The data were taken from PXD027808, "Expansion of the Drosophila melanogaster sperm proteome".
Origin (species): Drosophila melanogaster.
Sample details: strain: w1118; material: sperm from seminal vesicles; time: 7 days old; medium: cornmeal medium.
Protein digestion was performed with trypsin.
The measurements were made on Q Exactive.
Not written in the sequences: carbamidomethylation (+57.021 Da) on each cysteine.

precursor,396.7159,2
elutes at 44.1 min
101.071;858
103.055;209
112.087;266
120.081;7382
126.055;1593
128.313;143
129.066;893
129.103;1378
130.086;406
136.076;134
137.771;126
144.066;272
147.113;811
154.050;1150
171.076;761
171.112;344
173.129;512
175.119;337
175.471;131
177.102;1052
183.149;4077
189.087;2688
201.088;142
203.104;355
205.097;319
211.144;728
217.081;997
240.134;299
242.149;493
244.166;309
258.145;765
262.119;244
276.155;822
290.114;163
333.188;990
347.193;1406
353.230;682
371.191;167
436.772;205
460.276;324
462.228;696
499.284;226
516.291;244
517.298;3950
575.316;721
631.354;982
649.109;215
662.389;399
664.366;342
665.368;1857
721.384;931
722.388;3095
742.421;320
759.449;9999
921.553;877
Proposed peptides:
1) AGFGLAEK, firm, 99%
Mods: none
Molecular formula: C36H57N9O11
Theoretical neutral mass: 791.4178 Da
Backbone bonds with an ion: 7 of 7
Organism: Drosophila melanogaster
Observed mass: 791.417 Da
Assignments:
101.071	a2
120.081	F immonium
129.066	b2
129.103	y1-18
130.086	y1-17
147.113	y1
242.149	GLA internal
258.145	y2-18
262.119	GFG internal
276.155	y2
347.193	y3
371.191	GLAE internal
460.276	y4
499.284	y5-18
517.298	y5
664.366	y6
721.384	y7